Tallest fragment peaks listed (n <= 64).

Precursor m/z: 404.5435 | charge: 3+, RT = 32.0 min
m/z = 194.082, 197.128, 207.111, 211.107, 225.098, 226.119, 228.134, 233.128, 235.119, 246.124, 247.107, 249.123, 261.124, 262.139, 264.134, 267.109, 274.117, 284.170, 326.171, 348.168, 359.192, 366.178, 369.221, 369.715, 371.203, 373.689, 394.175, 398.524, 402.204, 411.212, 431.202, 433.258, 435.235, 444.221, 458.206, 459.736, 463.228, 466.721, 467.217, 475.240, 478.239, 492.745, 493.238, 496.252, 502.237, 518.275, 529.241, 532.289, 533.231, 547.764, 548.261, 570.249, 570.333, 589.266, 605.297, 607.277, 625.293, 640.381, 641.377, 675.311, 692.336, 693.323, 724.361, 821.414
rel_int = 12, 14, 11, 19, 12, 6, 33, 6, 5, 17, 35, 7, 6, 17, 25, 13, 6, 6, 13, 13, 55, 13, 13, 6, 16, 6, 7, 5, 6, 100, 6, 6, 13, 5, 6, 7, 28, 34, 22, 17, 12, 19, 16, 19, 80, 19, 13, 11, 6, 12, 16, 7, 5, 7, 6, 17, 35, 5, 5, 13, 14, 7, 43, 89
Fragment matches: 197.13: int. PV | 211.11: b2-NH3 | 228.13: b2 | 233.13: int. YP-CO | 235.12: int. HP | 261.12: int. YP | 262.14: y2 | 267.11: int. EH | 326.17: int. PVE | 348.17: int. VEH-H2O | 359.19: y3 | 366.18: int. VEH | 402.20: y7-H2O++ | 411.21: y7++ | 463.23: int. PVEH | 478.24: y4-H2O | 492.75: y8++ | 496.25: y4 | 547.76: y9-H2O++ | 548.26: y9-NH3++ | 607.28: y5-H2O | 625.29: y5 | 675.31: int. PVEHPD | 724.36: y6 | 821.41: y7
Top hit: VQYPVEHPDK
Match confidence: 99%
Molecular formula: C55H82N14O17
Calculated mass: 1210.5982 Da
Mass error: +8.6 ppm
Explained intensity: 55%
Protein: Transitional endoplasmic reticulum ATPase (VCP, P55072)
Location: 493-502
Precursor neutral mass: 1210.609 Da

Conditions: This one is from Homo sapiens. Experimental condition: run type: fraction series; material: cell lysate tryptic digest; method: 2D SCX-RP UHPLC-MS/MS, long gradients; fraction: SCX 50 mM salt step. Method used for fragmentation: HCD.